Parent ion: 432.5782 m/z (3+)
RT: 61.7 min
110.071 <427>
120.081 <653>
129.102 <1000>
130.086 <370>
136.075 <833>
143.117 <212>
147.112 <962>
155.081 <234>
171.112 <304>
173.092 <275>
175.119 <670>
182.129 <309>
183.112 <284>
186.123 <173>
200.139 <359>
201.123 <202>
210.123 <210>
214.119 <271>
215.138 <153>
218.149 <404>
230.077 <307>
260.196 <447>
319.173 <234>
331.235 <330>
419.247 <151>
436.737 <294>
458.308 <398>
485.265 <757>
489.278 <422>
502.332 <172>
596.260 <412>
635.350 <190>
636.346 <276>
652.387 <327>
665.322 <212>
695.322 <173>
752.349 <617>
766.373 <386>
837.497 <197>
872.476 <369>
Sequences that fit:
  QVVPGYGHAVLR, 90%
Chemical formula: C59H94N18O15 | Mass error: -1.4 ppm | Matched intensity: 31% | Bond coverage: 5 of 11 | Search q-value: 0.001 | Observed mass: 1294.713 Da | Specificity: one end was not made by the enzyme | Residues the ladder does not order: Q1-V3, G5-Y6, G7-H8, A9-L11
Peak assignments:
175.119	y(1)
458.308	y(4)
652.387	y(6)
872.476	y(8)
436.737	y(8)^2
485.265	y(9)^2
210.123	b(2)-H2O
200.139	a(2)
110.071	imm. H
136.075	imm. Y

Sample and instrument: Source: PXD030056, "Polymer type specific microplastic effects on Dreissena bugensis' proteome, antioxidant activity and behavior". Organism(s): Dreissena rostriformis bugensis. Conditions of this sample: material: digestive gland. Proteolysis: trypsin. Tandem mass spectra were obtained on Q Exactive HF-X.